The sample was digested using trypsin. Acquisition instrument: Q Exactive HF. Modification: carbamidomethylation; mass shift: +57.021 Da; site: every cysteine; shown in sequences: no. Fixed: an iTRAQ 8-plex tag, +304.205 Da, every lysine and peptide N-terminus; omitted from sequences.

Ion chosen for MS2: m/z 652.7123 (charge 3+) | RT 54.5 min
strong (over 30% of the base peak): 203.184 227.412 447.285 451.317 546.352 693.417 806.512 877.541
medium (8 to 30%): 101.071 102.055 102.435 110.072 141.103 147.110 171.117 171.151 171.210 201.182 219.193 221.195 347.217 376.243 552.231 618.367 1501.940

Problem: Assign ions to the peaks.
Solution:
- y1 +K, 451.317
- b2 +AA, 447.285
- b3 +V, 546.352
- b4 +F, 693.417
- b5 +L, 806.512
- b6 +A, 877.541
- immonium Q, 101.071
- immonium E, 102.055

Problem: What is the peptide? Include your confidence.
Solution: AAVFLALEEQEK
Estimated probability: 99%
Alternatives: none found

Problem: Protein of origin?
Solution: Centrosomal protein 43 (CEP43, A0A452FUY6), residues 40 to 51 (not unique: other genes encoding it, 2).